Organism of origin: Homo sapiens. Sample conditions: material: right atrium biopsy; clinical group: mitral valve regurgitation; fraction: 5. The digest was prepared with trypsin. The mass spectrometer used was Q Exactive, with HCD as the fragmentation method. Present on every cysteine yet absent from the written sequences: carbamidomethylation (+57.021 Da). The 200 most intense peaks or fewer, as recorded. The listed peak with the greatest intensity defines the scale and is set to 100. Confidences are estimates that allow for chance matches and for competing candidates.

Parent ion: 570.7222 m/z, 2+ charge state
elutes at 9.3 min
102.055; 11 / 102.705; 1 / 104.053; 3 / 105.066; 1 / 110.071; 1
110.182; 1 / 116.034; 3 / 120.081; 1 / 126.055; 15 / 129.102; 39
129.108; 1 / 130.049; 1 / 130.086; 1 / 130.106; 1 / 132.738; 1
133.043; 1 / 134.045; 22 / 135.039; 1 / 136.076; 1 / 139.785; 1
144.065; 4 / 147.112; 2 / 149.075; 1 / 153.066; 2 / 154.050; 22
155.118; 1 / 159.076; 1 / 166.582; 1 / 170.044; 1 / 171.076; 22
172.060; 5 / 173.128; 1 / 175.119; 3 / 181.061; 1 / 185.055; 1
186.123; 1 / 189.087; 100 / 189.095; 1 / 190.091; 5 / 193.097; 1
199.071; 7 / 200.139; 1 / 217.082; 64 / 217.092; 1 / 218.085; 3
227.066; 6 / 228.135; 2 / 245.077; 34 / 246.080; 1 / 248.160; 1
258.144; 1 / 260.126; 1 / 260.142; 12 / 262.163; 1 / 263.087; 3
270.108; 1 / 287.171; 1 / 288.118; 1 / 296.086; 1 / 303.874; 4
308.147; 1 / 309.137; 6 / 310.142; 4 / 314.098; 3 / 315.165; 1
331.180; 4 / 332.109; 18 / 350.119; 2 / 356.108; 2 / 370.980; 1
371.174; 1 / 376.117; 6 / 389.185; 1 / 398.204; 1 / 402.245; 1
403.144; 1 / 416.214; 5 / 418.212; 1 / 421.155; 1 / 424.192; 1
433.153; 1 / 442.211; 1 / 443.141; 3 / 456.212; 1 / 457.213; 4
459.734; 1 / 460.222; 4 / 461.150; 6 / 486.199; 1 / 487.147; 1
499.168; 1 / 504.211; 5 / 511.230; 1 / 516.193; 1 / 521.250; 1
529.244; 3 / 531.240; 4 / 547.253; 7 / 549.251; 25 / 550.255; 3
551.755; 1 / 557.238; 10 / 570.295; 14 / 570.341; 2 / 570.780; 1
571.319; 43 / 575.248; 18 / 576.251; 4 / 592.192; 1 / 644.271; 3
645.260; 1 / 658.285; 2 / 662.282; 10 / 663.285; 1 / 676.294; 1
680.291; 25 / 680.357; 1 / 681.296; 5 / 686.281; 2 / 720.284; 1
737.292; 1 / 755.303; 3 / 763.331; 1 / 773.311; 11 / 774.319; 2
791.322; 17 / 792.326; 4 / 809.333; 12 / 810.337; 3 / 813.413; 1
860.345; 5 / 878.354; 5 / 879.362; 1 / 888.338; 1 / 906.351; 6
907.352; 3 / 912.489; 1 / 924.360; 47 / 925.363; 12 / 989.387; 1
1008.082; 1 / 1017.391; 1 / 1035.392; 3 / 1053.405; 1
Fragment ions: 134.045 y(1)+, 263.087 y(2)+, 350.119 y(3)+, 421.155 y(4)+, 549.251 y(5)+, 680.291 y(6)+, 809.333 y(7)+, 924.360 y(8)+, 1053.405 y(9)+, 217.082 b(2)+, 332.109 b(3)+, 461.150 b(4)+, 592.192 b(5)+, 720.284 b(6)+, 791.322 b(7)+, 878.354 b(8)+, 116.034 y(1)-H2O+, 245.077 y(2)-H2O+, 403.144 y(4)-H2O+, 531.240 y(5)-H2O+, 662.282 y(6)-H2O+, 906.351 y(8)-H2O+, 1035.392 y(9)-H2O+, 199.071 b(2)-H2O+, 314.098 b(3)-H2O+, 443.141 b(4)-H2O+, 773.311 b(7)-H2O+, 860.345 b(8)-H2O+, 989.387 b(9)-H2O+, 189.087 a(2)+, 433.153 a(4)+, 763.331 a(7)+, 159.076 internal AS, 200.139 internal KA, 260.142 internal MK, 270.108 internal ASE-H2O, 287.171 internal KAS, 288.118 internal ASE, 331.180 internal MKA, 371.174 internal EMK-H2O, 376.117 internal DEM, 389.185 internal EMK, 416.214 internal KASE, 418.212 internal MKAS, 460.222 internal EMKA, 504.211 internal DEMK, 102.055 Imm-E, 104.053 Imm-M, 190.091 a(2)+ M+1, 218.085 b(2)+ M+1, 246.080 y(2)-H2O+ M+1, 550.255 y(5)+ M+1, 663.285 y(6)-H2O+ M+1, 681.296 y(6)+ M+1, 774.319 b(7)-H2O+ M+1, 792.326 b(7)+ M+1, 810.337 y(7)+ M+1, 879.362 b(8)+ M+1, 907.352 y(8)-H2O+ M+1, 925.363 y(8)+ M+1
Best match: SEDEMKASED (99%)
Chemical formula: C43H69N11O23S
Mass error: +0.9 ppm
Cleavages seen: 9 of 9
From protein: Myoglobin (MB, P02144)
Neutral mass: 1139.430 Da
Termini: one end was not made by the enzyme
Stretches of unproven order: none